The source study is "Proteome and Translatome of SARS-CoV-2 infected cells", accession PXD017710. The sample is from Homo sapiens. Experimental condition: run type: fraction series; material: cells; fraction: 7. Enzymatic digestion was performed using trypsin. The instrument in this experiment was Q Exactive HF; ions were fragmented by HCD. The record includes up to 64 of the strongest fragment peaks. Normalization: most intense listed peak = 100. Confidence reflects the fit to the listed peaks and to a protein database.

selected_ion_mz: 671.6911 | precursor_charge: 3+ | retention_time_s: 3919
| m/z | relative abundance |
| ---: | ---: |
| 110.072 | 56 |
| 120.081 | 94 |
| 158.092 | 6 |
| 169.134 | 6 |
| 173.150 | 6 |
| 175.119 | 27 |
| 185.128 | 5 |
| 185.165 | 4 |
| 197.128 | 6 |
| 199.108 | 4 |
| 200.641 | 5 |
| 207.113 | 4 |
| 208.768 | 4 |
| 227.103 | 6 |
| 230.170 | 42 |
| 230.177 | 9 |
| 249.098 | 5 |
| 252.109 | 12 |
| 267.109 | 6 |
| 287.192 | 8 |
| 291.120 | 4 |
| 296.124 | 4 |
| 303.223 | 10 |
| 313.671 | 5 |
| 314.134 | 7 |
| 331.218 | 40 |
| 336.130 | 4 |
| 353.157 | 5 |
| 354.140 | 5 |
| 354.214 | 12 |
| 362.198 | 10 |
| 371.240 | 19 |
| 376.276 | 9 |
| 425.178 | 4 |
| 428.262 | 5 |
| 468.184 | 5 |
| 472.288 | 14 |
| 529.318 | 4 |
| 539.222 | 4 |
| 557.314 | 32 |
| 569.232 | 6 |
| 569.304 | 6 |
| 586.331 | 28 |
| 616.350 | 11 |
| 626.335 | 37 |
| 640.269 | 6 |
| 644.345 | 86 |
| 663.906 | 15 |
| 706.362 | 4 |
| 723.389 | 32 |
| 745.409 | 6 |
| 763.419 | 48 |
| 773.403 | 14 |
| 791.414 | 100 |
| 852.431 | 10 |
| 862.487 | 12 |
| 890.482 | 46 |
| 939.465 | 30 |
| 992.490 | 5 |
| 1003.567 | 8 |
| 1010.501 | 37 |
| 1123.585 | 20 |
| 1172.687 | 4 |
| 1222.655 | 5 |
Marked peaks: 175.119 (y(1)); 371.240 (y(3)); 472.288 (y(4)); 586.331 (y(5)); 723.389 (y(6)); 362.198 (y(6) 2+); 852.431 (y(7)); 939.465 (y(8)); 1010.501 (y(9)); 1123.585 (y(10)); 1222.655 (y(11)); 331.218 (b(1)); 557.314 (b(3)); 644.345 (b(4)); 791.414 (b(5)); 890.482 (b(6)); 1003.567 (b(7)); 158.092 (y(1)-NH3); 354.214 (y(3)-NH3); 569.304 (y(5)-NH3); 706.362 (y(6)-NH3); 992.490 (y(9)-H2O); 626.335 (b(4)-H2O); 773.403 (b(5)-H2O); 303.223 (a(1)); 529.318 (a(3)); 616.350 (a(4)); 763.419 (a(5)); 862.487 (a(6)); 169.134 (internal PV-CO); 185.128 (internal LA); 197.128 (internal PV); 199.108 (internal TP); 227.103 (internal PE); 249.098 (internal EH-H2O); 252.109 (internal HN); 267.109 (internal EH); 296.124 (internal PES-H2O); 314.134 (internal PES); 336.130 (internal SEH-H2O); 353.157 (internal HNT); 354.140 (internal SEH); 425.178 (internal ASEH); 468.184 (internal SEHN); 110.072 (immonium H); 120.081 (immonium F); 230.170 (cleaved tag)
Possible sequences:
* [TMT6plex]-TPESFVLASEHNTPVR (near certain)
Modified residues: a TMT 6/10/11-plex tag on the N-terminus
Formula: C86[13C]4H142N23[15N]O28
Monoisotopic mass: 2012.0530 Da
Error: -0.8 ppm
Share of listed intensity explained: 90%
Cleavages seen: 13 of 15
Source protein: Tyrosine-protein phosphatase non-receptor type 12 (PTPN12, Q05209)
Organism: Homo sapiens
Precursor neutral mass: 2012.051 Da